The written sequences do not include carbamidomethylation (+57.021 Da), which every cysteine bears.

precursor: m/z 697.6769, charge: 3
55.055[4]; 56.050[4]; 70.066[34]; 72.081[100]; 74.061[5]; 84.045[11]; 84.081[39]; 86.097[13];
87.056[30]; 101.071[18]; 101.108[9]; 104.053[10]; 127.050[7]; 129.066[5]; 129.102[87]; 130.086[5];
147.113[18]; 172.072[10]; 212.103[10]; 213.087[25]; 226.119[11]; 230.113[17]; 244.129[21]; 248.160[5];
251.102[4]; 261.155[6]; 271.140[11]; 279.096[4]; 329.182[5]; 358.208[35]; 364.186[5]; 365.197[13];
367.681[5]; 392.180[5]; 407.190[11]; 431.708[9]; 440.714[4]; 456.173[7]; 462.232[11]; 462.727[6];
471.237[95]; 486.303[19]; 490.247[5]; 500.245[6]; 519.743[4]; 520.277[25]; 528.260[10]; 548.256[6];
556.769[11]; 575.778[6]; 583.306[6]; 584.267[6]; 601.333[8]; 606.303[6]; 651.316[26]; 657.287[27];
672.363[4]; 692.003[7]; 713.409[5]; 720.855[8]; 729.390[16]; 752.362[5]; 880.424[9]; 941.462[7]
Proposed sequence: KDYLMTQVGNPDGADKPNK
Est. probability: 99%
Could also be: n/a
Mods: none; Explained intensity: 93%; Bond coverage: 16 of 18; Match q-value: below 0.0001; Protein: Fructose-bisphosphate aldolase (CNAG_06770, J9VI18); Location: 308-326; Observed mass: 2090.009 Da
Ions assigned: 70.066 = imm P, 72.081 = imm V, 74.061 = y1(2+), 84.045 = imm Q-NH3, 84.081 = imm K-NH3, 86.097 = imm L/I, 87.056 = imm N, 101.071 = imm Q, 101.108 = a1, 104.053 = imm M, 129.066 = internal GA, 129.102 = y1-H2O, 130.086 = y1-NH3, 147.113 = y1, 172.072 = internal GN, 212.103 = internal NP, 213.087 = internal PD, 226.119 = b2-H2O, 230.113 = internal TQ, 244.129 = b2, 251.102 = internal DY-CO, 261.155 = y2, 271.140 = internal VGN, 279.096 = internal DY, 329.182 = internal TQV, 358.208 = y3, 365.197 = y7(2+), 367.681 = b6-H2O(2+), 392.180 = internal DYL, 407.190 = b3, 431.708 = b7-H2O(2+), 440.714 = b7(2+), 456.173 = internal PDGAD, 462.232 = y9-H2O(2+), 462.727 = y9-NH3(2+), 471.237 = y9(2+), 486.303 = y4, 490.247 = b8(2+), 519.743 = y10-NH3(2+), 520.277 = b4, 528.260 = y10(2+), 548.256 = y11-NH3(2+), 556.769 = y11(2+), 575.778 = b10(2+), 584.267 = internal PDGADK, 601.333 = y5, 606.303 = y12(2+), 651.316 = b5, 672.363 = y6, 692.003 = precursor-NH3(3+), 720.855 = y14(2+), 729.390 = y7, 752.362 = b6, 880.424 = b7, 941.462 = y9

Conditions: The sample analysed here came from Cryptococcus neoformans VNI. Sample details: strain: clinical isolate 2807 (VNI); material: cytoplasmic protein extract of yeast cells; medium: minimal medium. Proteins were proteolysed with trypsin. Instrument: Q Exactive HF.